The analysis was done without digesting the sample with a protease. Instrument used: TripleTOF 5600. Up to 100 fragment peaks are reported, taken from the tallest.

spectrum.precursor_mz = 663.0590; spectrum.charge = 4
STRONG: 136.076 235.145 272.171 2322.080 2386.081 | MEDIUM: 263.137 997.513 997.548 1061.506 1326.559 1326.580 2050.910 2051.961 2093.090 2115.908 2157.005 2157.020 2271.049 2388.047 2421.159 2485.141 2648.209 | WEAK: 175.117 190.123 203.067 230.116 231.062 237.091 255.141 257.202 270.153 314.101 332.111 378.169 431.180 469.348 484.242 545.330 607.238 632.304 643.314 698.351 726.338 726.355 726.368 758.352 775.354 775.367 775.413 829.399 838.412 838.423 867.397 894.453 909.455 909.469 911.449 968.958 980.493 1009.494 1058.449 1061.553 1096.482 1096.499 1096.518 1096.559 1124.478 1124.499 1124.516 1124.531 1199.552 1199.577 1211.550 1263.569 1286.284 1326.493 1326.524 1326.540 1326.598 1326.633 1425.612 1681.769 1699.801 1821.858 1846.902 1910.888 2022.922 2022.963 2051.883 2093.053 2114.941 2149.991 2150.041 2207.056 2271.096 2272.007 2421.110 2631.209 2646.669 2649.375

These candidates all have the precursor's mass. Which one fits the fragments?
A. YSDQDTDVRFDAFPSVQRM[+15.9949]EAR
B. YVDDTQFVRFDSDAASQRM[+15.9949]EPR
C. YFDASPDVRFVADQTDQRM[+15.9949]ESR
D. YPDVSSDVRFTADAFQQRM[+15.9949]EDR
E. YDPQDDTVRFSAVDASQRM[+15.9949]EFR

The peptide is YVDDTQFVRFDSDAASQRM[+15.9949]EPR (B). The number of matched b and y ions is 2 for A, 12 for B, 4 for C, 2 for D and 3 for E.

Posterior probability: 99%
Assigned peaks: 136.08 (imm Y), 175.12 (y1), 235.15 (a2), 255.14 (y2-NH3), 263.14 (b2), 272.17 (y2), 378.17 (b3), 643.31 (y16^3+), 829.40 (y21^3+), 997.51 (y9-CH4SO), 1061.51 (y9), 1124.53 (b9), 1199.58 (y11-CH4SO), 1263.57 (y11), 1681.77 (y14), 1910.89 (y16-NH3), 2157.02 (y18), 2272.01 (y19)